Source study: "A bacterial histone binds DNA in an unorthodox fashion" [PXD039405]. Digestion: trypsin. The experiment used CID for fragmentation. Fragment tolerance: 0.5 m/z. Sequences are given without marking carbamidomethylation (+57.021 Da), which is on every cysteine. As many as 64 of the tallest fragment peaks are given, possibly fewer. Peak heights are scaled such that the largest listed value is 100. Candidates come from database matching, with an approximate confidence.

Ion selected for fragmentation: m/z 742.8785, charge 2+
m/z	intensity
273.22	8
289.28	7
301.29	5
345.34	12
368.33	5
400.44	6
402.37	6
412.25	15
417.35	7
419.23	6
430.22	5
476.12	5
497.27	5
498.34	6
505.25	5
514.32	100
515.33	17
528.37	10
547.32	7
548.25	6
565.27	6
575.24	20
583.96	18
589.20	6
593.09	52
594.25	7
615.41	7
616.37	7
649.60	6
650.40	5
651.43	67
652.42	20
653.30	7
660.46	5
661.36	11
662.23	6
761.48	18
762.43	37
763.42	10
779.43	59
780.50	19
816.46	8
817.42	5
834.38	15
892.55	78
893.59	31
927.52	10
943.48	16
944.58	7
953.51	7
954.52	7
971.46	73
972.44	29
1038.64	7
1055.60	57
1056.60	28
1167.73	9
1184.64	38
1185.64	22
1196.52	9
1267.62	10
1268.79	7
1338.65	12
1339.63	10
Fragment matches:
289.28 → y3 +AAK
417.35 → y4 +Q
514.32 → y5 +P
651.43 → y6 +H
779.43 → y7 +Q
892.55 → y8 +I
1055.60 → y9 +Y
528.37 → y9^2+
1184.64 → y10 +E
301.29 → b4
430.22 → b5 +E
834.38 → b8 +YIQ
971.46 → b9 +H
1196.52 → b11 +PQ
1267.62 → b12 +A
1338.65 → b13 +A
497.27 → y5-17
762.43 → y7-17
1038.64 → y9-17
583.96 → y10-18^2+
412.25 → b5-18
575.24 → b6-18
816.46 → b8-18
953.51 → b9-18
954.52 → b9-17
273.22 → a4
565.27 → a6
943.48 → a9
593.09 → y10^2+ or b6
515.33 → y5 iso1
652.42 → y6 iso1
763.42 → y7-17 iso1
780.50 → y7 iso1
893.59 → y8 iso1
972.44 → b9 iso1
1056.60 → y9 iso1
1185.64 → y10 iso1
1268.79 → b12 iso1
1339.63 → b13 iso1
Sequence: SGGVEYIQHPQAAK (very high)
Molecular formula: C65H101N19O21 | Share of listed intensity explained: 84% | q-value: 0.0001 | Protein match: Outer membrane protein beta-barrel domain-containing protein (B9G79_15900, A0A1Z3NBX9) | Residues: 122-135 | Organism: Bdellovibrio bacteriovorus | Neutral mass: 1483.742 Da